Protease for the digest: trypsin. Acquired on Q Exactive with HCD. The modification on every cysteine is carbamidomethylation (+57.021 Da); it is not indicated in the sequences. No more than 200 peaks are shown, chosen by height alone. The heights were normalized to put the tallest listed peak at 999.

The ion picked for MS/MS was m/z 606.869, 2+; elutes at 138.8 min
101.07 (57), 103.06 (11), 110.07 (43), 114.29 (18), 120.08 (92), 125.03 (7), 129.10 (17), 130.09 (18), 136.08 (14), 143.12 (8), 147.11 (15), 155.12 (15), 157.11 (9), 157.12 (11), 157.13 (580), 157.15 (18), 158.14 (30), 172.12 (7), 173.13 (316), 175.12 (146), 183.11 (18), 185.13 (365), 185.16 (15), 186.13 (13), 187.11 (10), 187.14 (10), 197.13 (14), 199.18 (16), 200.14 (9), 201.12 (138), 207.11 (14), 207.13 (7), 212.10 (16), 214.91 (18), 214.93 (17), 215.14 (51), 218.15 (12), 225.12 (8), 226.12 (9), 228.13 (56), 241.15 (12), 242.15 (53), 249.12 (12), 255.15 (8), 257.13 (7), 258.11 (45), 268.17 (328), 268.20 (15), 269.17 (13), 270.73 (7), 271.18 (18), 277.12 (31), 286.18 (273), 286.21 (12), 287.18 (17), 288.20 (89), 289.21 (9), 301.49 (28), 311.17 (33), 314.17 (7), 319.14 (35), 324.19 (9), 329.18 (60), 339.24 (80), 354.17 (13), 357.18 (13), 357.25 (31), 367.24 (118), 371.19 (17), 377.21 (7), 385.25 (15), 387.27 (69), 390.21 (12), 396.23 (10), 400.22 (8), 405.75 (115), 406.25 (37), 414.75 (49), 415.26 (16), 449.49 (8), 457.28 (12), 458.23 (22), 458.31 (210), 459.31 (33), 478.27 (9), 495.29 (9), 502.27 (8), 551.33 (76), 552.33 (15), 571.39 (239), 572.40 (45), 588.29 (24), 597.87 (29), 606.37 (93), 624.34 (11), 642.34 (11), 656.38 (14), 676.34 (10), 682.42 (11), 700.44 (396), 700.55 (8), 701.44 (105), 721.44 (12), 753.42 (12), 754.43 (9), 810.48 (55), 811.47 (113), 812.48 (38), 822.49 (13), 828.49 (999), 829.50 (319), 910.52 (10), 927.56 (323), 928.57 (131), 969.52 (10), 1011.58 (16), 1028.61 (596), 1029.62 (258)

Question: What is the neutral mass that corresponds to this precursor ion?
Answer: Applying (m/z − 1.00728) × 2 yields 1211.723 Da.

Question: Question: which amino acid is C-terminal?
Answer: Arginine, written R.

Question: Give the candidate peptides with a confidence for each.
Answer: AITVQEIAVLR - high, 99%

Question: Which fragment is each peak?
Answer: y1 175.12; y2 288.20; y3 387.27; y4 458.31; y5 571.39; y6 700.44; y7 828.49; y7^2 414.75; y8 927.56; y9 1028.61; b2 185.13; b3 286.18; b4 385.25; b6 642.34; y2-17 271.18; y6-18 682.42; y7-18 810.48; y7-17 811.47; y7-18^2 405.75; y9-17 1011.58; b3-18 268.17; b4-18 367.24; b5-18 495.29; a2 157.13; a4 357.25; p-18^2 597.87; int TV-28 173.13; int TV-18 183.11; int IT-28 187.14; int IT-18 197.13; int VQ-28 200.14; int TV 201.12; int IT 215.14; int VQ 228.13; int QE 258.11; int TVQ-18 311.17; int EIA 314.17; int TVQ 329.18; int VQE 357.18; int QEI 371.19; Q immonium 101.07; a2 13C 158.14; b2 13C 186.13; b3-18 13C 269.17; b3 13C 287.18; y7-18^2 13C 406.25; y7^2 13C 415.26; y4 13C 459.31; y5 13C 572.40; y6 13C 701.44; y7-17 13C 812.48; y7 13C 829.50; y8 13C 928.57; y9 13C 1029.62

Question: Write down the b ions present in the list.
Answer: b2, b3, b4 and b6.

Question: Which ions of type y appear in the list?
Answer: y1, y2, y3, y4, y5, y6, y7, y8 and y9.

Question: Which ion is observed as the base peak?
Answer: The signal at m/z 828.49 is annotated y7: the last 7 residues (QEIAVLR), charge 1+.